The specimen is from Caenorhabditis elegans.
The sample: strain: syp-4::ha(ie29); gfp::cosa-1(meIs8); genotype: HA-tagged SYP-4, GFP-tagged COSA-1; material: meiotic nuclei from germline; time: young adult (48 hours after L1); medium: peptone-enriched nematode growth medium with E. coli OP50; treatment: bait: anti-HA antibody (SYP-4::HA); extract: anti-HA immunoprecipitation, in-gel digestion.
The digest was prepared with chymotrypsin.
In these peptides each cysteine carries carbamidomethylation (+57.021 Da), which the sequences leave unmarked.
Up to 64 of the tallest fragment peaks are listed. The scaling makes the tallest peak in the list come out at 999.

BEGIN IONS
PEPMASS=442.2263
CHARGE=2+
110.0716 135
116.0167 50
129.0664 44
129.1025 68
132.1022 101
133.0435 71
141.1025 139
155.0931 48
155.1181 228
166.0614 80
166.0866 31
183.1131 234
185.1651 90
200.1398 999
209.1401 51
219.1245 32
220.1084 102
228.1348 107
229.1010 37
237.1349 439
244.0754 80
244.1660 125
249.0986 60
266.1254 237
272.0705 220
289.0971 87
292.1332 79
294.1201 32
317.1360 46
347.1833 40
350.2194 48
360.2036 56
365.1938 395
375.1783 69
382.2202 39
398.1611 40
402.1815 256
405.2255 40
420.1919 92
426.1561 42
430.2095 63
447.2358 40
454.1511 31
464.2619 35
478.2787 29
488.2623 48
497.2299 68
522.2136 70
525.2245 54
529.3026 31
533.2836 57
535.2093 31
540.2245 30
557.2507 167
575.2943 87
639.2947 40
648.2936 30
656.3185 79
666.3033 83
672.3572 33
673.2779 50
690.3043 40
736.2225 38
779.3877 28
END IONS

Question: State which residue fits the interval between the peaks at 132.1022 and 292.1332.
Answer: Difference 160.0310, in line with cysteine (C) with carbamidomethylation (residue mass 160.0306).

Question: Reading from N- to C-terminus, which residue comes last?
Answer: The residue is leucine or isoleucine (L/I).

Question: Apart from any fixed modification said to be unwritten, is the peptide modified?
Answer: Modifications to report: none.

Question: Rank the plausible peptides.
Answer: NIVHQCL
Match probability: 99%
Close rivals: none

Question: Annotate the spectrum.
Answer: {"immonium H": 110.0716, "y_1": 132.1022, "immonium C(cam)": 133.0435, "a_2": 200.1398, "b_2": 228.1348, "y_2": 292.1332, "internal IVH": 350.2194, "internal VHQ": 365.1938, "y_3-H2O": 402.1815, "y_3": 420.1919, "internal HQC": 426.1561, "b_4-NH3": 447.2358, "b_4": 464.2619, "internal IVHQ": 478.2787, "internal VHQC": 525.2245, "y_4-NH3": 540.2245, "y_4": 557.2507, "b_5-NH3": 575.2943, "y_5-NH3": 639.2947, "y_5": 656.3185}

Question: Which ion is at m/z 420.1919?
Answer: The peak at m/z 420.1919 belongs to y_3, i.e. the last 3 residues (QCL), charge 1+.

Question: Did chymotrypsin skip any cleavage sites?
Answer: No missed sites.

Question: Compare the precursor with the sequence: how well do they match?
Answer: The expected m/z is 442.2264, making the error -0.1 ppm.